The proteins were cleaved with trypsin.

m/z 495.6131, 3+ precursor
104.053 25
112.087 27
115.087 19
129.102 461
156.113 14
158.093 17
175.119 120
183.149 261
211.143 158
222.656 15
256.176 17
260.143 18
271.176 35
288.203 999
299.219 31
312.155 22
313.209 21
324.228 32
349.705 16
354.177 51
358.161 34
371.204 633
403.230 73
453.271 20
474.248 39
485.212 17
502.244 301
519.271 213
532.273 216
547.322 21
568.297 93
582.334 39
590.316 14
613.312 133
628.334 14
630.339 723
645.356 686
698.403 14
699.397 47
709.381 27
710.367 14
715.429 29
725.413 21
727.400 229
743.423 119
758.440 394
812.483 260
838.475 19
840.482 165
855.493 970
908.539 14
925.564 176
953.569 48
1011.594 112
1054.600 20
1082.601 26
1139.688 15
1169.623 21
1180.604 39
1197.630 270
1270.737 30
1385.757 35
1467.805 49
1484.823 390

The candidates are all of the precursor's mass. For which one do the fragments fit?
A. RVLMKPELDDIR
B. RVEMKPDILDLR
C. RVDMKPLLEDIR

The peptide is RVDMKPLLEDIR (C).

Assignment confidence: 0.99
Peak labels:
y1: 175.119
y2: 288.203
y3: 403.230
y4: 532.273
y5: 645.356
y6: 758.440
y7: 855.493
b2: 256.176
b3: 371.204
b4: 502.244
b5: 630.339
b7: 840.482
b8: 953.569
b9: 1082.601
b10: 1197.630
y1-NH3: 158.093
y2-NH3: 271.176
y5-NH3: 628.334
b3-NH3: 354.177
b5-NH3: 613.312
b6-H2O: 709.381
b6-NH3: 710.367
b10-NH3: 1180.604
b10-H2O++: 590.316
a4: 474.248
a7: 812.483
a8: 925.564
parent: 1484.823
internal-PL-CO: 183.149
internal-PL: 211.143
internal-MK: 260.143
internal-PLL: 324.228
internal-LED: 358.161
internal-PLLE: 453.271
internal-PLLED: 568.297
immonium M: 104.053
immonium R-NH3: 112.087